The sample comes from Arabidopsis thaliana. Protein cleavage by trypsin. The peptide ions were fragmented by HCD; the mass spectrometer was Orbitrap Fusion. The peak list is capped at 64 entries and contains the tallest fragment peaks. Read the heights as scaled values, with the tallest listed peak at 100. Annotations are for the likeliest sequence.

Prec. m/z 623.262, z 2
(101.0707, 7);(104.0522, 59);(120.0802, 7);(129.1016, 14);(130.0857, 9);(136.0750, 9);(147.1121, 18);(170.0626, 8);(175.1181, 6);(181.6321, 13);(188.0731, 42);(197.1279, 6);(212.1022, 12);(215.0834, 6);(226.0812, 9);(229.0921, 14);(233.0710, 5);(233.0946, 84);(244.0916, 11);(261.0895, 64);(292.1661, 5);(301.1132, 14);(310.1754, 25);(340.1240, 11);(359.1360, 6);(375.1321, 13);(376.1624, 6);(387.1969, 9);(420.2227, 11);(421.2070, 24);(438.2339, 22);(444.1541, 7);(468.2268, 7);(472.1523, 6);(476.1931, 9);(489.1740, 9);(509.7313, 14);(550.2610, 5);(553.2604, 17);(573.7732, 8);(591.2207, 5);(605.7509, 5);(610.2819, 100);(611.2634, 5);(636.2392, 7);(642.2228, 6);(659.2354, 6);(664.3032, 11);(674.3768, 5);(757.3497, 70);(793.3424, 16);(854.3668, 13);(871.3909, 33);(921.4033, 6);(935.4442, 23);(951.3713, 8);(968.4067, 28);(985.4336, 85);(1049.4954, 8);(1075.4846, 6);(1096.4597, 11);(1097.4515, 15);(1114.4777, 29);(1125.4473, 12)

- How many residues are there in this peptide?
  The peptide is 10 residues long.

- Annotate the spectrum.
  y1 +K = 147.1121, y2 +Y = 310.1754, y3 +Q = 438.2339, y4 +D = 553.2604, y5 +G = 610.2819, y6 +F = 757.3497, y7 +N = 871.3909, y8 +N = 985.4336, y9 +E = 1114.4777, b2 +ME = 261.0895, b3 +N = 375.1321, b4 +N = 489.1740, b5 +F = 636.2392, y1-18 = 129.1016, y1-17 = 130.0857, y2-18 = 292.1661, y3-18 = 420.2227, y3-17 = 421.2070, y7-17 = 854.3668, y8-17 = 968.4067, y9-18 = 1096.4597, y9-17 = 1097.4515, b4-17 = 472.1523, a2 = 233.0946, int. EN-18 = 226.0812, int. NN = 229.0921, int. EN = 244.0916, int. GDQ = 301.1132, int. NNF = 376.1624, Q immonium = 101.0707, M immonium = 104.0522, F immonium = 120.0802, Y immonium = 136.0750

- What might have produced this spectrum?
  {"MENNFGDQYK": "secure, 99%"}